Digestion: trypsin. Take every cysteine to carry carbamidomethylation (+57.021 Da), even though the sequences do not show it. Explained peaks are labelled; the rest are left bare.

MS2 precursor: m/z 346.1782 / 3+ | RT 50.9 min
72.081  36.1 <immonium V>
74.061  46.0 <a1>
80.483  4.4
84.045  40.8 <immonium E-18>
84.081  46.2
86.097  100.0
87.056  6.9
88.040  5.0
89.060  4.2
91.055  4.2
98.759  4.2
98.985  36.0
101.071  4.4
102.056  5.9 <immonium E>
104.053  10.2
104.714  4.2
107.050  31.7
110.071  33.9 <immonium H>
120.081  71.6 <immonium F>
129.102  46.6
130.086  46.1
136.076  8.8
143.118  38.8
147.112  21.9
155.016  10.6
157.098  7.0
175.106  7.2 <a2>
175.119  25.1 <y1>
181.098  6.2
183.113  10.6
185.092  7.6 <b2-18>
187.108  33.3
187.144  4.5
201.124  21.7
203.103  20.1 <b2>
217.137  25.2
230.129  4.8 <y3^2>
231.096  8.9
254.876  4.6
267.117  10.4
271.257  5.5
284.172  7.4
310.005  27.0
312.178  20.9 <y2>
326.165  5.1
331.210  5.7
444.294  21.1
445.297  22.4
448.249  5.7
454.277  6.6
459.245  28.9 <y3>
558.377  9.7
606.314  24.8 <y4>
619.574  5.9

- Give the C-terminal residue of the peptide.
  Arginine (R)

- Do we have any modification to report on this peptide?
  The answer is no.

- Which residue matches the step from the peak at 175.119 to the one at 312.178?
  The residue mass of histidine (H) is 137.059, which matches the gap of 137.059.

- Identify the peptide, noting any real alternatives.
  TTEVFFHR (confidence 0.95)

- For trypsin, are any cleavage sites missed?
  None.